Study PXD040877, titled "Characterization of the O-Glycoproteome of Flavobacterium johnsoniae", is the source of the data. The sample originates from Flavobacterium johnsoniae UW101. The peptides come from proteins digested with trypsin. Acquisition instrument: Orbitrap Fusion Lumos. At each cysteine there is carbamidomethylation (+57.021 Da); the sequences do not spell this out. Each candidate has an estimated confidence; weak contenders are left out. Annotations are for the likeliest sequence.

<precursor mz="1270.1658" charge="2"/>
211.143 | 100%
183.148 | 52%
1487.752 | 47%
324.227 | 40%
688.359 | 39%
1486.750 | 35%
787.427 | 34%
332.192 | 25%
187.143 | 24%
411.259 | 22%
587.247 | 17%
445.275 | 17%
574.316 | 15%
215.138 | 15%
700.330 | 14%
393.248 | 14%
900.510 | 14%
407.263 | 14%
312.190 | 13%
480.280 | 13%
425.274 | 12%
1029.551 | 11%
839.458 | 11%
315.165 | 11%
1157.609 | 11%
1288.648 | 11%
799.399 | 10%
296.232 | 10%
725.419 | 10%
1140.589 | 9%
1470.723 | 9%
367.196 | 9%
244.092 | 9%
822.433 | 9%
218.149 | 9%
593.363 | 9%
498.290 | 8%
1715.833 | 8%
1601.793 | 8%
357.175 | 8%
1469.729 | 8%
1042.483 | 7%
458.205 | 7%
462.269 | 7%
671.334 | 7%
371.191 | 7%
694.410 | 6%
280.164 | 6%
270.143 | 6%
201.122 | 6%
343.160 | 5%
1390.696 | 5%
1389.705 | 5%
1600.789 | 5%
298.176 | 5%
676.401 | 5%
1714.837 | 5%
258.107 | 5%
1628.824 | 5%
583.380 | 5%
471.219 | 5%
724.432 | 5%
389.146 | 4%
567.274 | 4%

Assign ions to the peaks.
| m/z | ion |
|---|---|
| 218.149 | y2 |
| 332.192 | y3 |
| 445.275 | y4 |
| 574.316 | y5 |
| 688.359 | y6 |
| 787.427 | y7 |
| 900.510 | y8 |
| 1029.551 | y9 |
| 1157.609 | y10 |
| 1288.648 | y11 |
| 1389.705 | y12 |
| 1486.750 | y13 |
| 1600.789 | y14 |
| 1714.837 | y15 |
| 215.138 | b2 |
| 312.190 | b3 |
| 425.274 | b4 |
| 201.122 | y2-NH3 |
| 315.165 | y3-NH3 |
| 671.334 | y6-NH3 |
| 1140.589 | y10-NH3 |
| 1469.729 | y13-NH3 |
| 407.263 | b4-H2O |
| 694.410 | b7-H2O |
| 187.143 | a2 |
| 183.148 | internal IP-CO |
| 211.143 | internal IP |
| 244.092 | internal NE |
| 258.107 | internal QE |
| 324.227 | internal IPL |
| 343.160 | internal VNE |
| 357.175 | internal NEL |
| 371.191 | internal QEI |
| 389.146 | internal MQE |
| 411.259 | internal PLIS |
| 458.205 | internal PTMQ |
| 471.219 | internal NELN |
| 498.290 | internal PLISS |
| 587.247 | internal PTMQE |
| 700.330 | internal PTMQEI |
| 1390.696 | y12 isotope |
| 1470.723 | y13-NH3 isotope |
| 1487.752 | y13 isotope |
| 1601.793 | y14 isotope |
| 1715.833 | y15 isotope |

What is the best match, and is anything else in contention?
TIPLISSLNNPTMQEIVNELNAK (confident, 99%)

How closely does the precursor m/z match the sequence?
Referenced to the computed m/z of 1270.1754, the error is -7.6 ppm.

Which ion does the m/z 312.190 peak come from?
The annotation at m/z 312.190 is b3, which stands for the first 3 residues (TIP), charge 1+.

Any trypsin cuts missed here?
Zero.